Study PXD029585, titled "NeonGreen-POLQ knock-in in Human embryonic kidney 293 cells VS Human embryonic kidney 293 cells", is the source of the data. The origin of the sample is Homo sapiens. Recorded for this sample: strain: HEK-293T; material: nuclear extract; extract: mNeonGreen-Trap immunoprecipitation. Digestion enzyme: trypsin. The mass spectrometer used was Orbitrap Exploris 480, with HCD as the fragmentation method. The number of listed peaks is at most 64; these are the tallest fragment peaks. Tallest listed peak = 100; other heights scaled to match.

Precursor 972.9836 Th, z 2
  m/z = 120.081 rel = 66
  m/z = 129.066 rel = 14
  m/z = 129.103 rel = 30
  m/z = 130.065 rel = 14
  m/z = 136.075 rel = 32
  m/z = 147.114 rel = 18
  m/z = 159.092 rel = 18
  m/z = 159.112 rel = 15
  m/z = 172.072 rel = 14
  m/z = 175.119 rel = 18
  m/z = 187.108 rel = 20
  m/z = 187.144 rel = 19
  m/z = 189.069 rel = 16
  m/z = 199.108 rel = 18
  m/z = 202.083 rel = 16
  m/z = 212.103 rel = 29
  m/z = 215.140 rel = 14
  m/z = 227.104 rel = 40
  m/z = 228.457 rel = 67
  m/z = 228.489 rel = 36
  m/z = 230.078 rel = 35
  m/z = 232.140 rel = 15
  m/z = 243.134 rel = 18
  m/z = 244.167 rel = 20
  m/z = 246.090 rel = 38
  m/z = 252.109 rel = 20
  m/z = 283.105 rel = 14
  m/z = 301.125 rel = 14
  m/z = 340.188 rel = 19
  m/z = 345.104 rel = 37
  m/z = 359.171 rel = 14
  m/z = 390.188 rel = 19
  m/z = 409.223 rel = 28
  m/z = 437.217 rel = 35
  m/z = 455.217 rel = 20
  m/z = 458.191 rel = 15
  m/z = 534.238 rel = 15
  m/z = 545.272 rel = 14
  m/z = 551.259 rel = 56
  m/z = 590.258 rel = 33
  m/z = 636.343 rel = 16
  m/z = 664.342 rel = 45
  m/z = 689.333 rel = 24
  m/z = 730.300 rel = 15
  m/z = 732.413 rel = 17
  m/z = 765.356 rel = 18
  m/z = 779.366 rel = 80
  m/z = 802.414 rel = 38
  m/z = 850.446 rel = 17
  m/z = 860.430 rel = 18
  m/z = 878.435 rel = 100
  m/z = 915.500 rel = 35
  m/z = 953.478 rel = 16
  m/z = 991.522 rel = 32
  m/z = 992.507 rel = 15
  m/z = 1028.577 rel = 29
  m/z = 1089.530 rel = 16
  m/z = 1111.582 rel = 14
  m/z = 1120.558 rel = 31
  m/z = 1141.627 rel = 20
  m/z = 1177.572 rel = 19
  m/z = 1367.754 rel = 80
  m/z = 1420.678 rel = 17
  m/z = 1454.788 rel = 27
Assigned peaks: 147.114 y1 +K | 244.167 y2 +P | 590.258 y5 +ENC | 689.333 y6 +V | 802.414 y7 +L | 915.500 y8 +L | 1028.577 y9 +L | 1367.754 y12 +PEL | 1454.788 y13 +S | 850.446 y15^2+ +MN | 189.069 b2 +GM | 246.090 b3 +G | 129.103 y1-H2O | 340.188 int. PEL
Sequences that fit: {"GMGMNSPELLLLVENCPK": "99%"}
Molecular formula: C83H141N21O26S3
Mass error: +0.4 ppm
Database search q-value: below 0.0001
Source protein: Symplekin (SYMPK, Q92797)
Order not fixed by the main ion series: G1-M2, M4-N5, P7-L9, E14-C16